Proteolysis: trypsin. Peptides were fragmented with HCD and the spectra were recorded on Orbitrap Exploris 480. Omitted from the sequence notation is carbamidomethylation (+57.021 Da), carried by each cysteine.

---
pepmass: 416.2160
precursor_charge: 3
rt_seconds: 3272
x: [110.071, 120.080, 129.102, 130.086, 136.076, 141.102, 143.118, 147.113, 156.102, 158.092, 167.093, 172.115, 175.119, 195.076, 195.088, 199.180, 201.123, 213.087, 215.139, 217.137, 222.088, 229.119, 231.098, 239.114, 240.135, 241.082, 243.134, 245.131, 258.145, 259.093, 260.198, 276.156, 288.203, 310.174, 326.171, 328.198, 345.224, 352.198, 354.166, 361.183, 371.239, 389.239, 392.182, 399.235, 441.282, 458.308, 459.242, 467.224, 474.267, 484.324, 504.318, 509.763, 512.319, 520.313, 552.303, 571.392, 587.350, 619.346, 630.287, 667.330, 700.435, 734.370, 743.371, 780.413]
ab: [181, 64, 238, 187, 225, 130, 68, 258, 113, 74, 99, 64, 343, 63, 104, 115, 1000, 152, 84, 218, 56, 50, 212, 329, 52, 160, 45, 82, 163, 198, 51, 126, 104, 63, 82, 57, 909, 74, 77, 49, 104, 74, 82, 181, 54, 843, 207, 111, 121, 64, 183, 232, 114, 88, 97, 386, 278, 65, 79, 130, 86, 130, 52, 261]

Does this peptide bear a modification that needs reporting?
No, nothing to report.

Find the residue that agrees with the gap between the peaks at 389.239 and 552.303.
The match is tyrosine (Y): gap 163.064, residue mass 163.063.

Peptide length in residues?
Residue count: 10.

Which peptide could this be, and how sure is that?
#1 DITHIDYLEK - 0.99

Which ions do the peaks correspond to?
147.11 y1+, 276.16 y2+, 389.24 y3+, 552.30 y4+, 667.33 y5+, 780.41 y6+, 459.24 y7++, 509.76 y8++, 229.12 b2+, 467.22 b4+, 129.10 y1-H2O+, 130.09 y1-NH3+, 258.15 y2-H2O+, 201.12 a2+, 352.20 int(ITH), 392.18 int(IDY), 110.07 H immonium, 136.08 Y immonium

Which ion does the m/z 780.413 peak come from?
m/z 780.413, ion y6+, the last 6 residues (IDYLEK), charge 1+.

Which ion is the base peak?
The identity of the m/z 201.123 peak is a2+: the first 2 residues (DI), charge 1+, minus CO.

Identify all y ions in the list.
y1, y2, y3, y4, y5, y6, y7 and y8.